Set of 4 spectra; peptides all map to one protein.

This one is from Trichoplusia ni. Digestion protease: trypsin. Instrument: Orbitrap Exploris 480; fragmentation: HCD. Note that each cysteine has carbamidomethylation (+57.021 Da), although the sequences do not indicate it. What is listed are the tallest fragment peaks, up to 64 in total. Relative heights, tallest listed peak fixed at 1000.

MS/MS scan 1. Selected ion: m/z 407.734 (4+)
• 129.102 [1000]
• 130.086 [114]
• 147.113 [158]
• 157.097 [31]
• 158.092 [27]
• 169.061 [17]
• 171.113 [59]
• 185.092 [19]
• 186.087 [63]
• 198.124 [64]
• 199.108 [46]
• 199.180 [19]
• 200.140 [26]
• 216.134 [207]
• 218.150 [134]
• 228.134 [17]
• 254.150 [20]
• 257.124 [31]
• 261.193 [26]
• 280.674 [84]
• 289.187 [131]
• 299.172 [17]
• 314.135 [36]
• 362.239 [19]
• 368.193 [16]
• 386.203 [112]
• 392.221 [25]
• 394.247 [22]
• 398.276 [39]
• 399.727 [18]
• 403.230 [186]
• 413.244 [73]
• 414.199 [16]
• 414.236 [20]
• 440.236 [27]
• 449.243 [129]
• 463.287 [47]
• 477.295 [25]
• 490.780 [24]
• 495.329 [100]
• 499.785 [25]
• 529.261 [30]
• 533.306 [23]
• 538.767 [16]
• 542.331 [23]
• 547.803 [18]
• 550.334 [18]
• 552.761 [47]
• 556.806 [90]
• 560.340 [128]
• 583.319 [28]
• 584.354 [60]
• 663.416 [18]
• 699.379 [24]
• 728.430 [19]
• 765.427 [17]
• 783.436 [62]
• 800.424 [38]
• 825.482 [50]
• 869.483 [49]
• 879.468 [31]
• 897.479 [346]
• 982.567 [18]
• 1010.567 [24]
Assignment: SKPTDIRLSNINAAK, probability 99%
Fragment ions:
129.102	y1-H2O
130.086	y1-NH3
147.113	y1
157.097	b3 2+
198.124	b2-H2O
199.108	b2-NH3
200.140	y2-H2O
216.134	b2
218.150	y2
257.124	internal NAA
289.187	y3
299.172	internal INA
314.135	internal PTD
386.203	y4-NH3
399.727	b7 2+
403.230	y4
414.236	b4
490.780	b9-H2O 2+
499.785	b9 2+
529.261	b5
547.803	b10-H2O 2+
550.334	y10 2+
556.806	b10 2+
583.319	internal PTDIR
699.379	y7-H2O

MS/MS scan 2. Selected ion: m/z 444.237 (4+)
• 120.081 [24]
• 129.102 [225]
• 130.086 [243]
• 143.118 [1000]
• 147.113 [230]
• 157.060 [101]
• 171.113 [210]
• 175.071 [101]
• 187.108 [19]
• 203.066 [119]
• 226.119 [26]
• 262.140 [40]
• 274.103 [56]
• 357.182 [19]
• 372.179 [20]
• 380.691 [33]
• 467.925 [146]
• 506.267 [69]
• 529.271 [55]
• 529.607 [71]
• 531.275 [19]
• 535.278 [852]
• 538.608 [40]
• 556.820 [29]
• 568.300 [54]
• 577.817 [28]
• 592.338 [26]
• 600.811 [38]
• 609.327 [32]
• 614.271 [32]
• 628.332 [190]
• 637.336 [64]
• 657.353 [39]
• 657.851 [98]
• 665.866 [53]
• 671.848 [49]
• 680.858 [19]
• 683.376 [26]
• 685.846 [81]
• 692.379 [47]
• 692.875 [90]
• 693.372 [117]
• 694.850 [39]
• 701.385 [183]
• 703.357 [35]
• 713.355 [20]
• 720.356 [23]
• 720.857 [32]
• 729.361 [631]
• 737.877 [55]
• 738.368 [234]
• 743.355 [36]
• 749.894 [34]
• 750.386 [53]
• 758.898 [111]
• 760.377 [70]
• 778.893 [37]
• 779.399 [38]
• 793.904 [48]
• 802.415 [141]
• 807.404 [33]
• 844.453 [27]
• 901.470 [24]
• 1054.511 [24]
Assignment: AVSDAIRTSLGPRGMDK, probability 99%
Fragment ions:
129.102	y1-H2O
130.086	y1-NH3
143.118	a2
147.113	y1
171.113	b2
175.071	internal SD-CO
187.108	internal VS
203.066	internal SD
262.140	y2
274.103	internal SDA
372.179	y7-NH3 2+
380.691	y7 2+
467.925	y13 3+
506.267	y14 3+
531.275	y10 2+
535.278	y15 3+
568.300	y16 3+
600.811	y11-NH3 2+
609.327	y11 2+
657.353	y12-NH3 2+
665.866	y12 2+
692.379	y13-H2O 2+
692.875	y13-NH3 2+
693.372	y13-NH3 2+ isotope
701.385	y13 2+
703.357	y6
743.355	y7-NH3
749.894	y14-H2O 2+
750.386	y14-NH3 2+
758.898	y14 2+
760.377	y7
793.904	y15-NH3 2+
802.415	y15 2+
901.470	b9

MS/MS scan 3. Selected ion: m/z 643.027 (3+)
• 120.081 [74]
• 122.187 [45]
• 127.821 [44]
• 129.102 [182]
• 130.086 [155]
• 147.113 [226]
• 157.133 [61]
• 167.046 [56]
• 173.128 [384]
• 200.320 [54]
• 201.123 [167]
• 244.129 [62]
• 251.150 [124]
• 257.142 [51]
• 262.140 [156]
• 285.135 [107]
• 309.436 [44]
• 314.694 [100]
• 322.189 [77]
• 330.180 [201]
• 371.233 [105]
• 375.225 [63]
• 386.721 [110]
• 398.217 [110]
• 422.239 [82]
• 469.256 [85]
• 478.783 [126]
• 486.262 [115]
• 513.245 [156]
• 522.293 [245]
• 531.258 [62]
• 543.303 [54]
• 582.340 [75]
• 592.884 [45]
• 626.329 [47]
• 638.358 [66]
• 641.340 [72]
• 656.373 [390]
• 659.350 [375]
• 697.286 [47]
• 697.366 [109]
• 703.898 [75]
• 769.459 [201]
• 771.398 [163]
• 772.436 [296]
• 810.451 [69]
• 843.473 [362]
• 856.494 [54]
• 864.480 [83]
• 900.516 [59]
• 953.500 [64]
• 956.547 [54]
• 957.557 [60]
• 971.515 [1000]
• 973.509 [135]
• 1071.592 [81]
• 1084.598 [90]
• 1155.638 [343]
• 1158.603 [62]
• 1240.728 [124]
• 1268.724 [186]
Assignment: SILRDALSDLAIHFLDK, probability 99%
Fragment ions:
120.081	F immonium
129.102	y1-H2O
130.086	y1-NH3
147.113	y1
173.128	a2
201.123	b2
244.129	y2-H2O
251.150	internal IH
257.142	internal HF-CO
262.140	y2
285.135	internal HF
322.189	internal AIH
330.180	y5 2+
375.225	y3
386.721	y6 2+
398.217	internal IHF
422.239	y7 2+
469.256	internal AIHF
478.783	y8 2+
486.262	b9 2+
513.245	internal HFLD
522.293	y4
638.358	b6-H2O
641.340	y5-H2O
656.373	b6
659.350	y5
769.459	b7
772.436	y6
843.473	y7
856.494	b8
953.500	b9-H2O
971.515	b9
1071.592	y9
1084.598	b10
1155.638	b11
1240.728	a12
1268.724	b12

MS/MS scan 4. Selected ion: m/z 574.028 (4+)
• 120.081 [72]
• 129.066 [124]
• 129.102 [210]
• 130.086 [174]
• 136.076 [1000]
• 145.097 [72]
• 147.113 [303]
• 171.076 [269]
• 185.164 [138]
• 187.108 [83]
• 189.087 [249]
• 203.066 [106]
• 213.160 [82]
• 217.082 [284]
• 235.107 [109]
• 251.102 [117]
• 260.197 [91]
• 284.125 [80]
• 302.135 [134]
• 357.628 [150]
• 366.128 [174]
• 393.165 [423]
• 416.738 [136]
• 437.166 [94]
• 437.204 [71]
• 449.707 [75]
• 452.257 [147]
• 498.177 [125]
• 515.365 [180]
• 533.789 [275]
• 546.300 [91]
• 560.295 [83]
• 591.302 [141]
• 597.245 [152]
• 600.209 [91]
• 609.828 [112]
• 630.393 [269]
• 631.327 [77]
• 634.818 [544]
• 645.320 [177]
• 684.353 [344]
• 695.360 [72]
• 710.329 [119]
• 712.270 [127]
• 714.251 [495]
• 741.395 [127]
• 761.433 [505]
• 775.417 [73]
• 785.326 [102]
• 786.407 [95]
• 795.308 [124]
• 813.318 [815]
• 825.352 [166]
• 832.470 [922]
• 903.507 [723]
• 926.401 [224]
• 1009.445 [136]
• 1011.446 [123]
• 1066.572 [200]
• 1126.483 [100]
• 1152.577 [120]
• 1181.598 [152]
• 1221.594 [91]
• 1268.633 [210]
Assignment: TDMDHNVIVSDYAAMDRVLK, probability 99%
Fragment ions:
129.102	y1-H2O
130.086	y1-NH3
136.076	Y immonium
147.113	y1
185.164	internal VI-CO
187.108	internal VS
189.087	a2
203.066	internal SD
213.160	internal VI
217.082	b2
235.107	internal YA
260.197	y2
284.125	internal VSD-H2O
302.135	internal VSD
357.628	b6 2+
366.128	internal SDY
416.738	y7 2+
437.166	internal SDYA
452.257	y8 2+
498.177	internal MDHN
515.365	y4
533.789	y9 2+
591.302	y10 2+
600.209	b5
630.393	y5
634.818	y11 2+
684.353	y12 2+
714.251	b6
761.433	y6
785.326	a7
795.308	b7-H2O
813.318	b7
832.470	y7
903.507	y8
926.401	b8
1066.572	y9
1181.598	y10
1268.633	y11

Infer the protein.
T-complex protein 1 subunit delta (LOC113497142, A0A7E5VVN0).

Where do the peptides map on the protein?
SKPTDIRLSNINAAK (21-35), AVSDAIRTSLGPRGMDK (36-52), TDMDHNVIVSDYAAMDRVLK (255-274), SILRDALSDLAIHFLDK (300-316).

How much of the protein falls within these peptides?
69 of 541 residues (13%).